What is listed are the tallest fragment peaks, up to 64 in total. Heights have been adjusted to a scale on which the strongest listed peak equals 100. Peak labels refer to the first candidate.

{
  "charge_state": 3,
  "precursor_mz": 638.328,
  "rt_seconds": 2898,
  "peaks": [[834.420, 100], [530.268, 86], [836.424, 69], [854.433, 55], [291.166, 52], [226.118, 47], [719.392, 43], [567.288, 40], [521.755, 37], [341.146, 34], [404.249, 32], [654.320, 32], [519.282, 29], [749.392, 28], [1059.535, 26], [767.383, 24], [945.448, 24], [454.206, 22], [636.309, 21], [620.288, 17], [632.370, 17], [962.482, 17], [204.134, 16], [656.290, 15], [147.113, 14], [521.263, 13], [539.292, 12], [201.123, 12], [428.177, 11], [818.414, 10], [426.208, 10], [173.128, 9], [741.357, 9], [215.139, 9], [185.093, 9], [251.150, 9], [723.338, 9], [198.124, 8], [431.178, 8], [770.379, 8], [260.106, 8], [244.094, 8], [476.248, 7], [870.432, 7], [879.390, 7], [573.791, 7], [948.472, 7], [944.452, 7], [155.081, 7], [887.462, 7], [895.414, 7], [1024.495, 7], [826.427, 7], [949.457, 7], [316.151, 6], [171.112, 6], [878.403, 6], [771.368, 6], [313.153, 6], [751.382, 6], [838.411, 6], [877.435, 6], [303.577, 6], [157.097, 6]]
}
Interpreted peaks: 147.113 y1 +K, 204.134 y2 +G, 291.166 y3 +S, 404.249 y4 +I, 519.282 y5 +D, 719.392 y7 +SI, 834.420 y8 +D, 962.482 y9 +Q, 1059.535 y10 +P, 530.268 y10++, 573.791 y11++ +S, 454.206 b4, 567.288 b5 +L, 654.320 b6 +S, 854.433 b8 +LS, 476.248 b9++ +P, 945.448 y9-NH3, 521.263 y10-H2O++, 521.755 y10-NH3++, 636.309 b6-H2O, 749.392 b7-H2O, 836.424 b8-H2O, 426.208 a4, 539.292 a5, 157.097 int(SP-CO), 173.128 int(LS-CO), 185.093 int(SP), 198.124 int(PQ-CO), 201.123 int(LS), 226.118 int(PQ), 244.094 int(QD), 251.150 int(HL), 313.153 int(SPQ), 316.151 int(DSI), 341.146 int(PQD), 428.177 int(SPQD), 431.178 int(DSID), 656.290 int(PQDSID)
Top candidate: STQHLSLSPQDSIDISGK
Match confidence: 0.99
PTMs: none
Molecular formula: C80H133N23O31
Calculated mass: 1911.9538 Da
Explained intensity: 81%
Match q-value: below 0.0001
Observed mass: 1911.962 Da

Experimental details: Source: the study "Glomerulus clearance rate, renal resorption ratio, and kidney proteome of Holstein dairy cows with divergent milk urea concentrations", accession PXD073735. Source species: Bos taurus. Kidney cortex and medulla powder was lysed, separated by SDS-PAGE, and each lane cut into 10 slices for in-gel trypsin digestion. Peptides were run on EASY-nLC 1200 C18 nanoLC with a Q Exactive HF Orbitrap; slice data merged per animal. Sample conditions: strain: German Holstein; material: kidney cortex and medulla; medium: total mixed ration, 15% crude protein. For digestion, trypsin was used. Acquired on Q Exactive HF.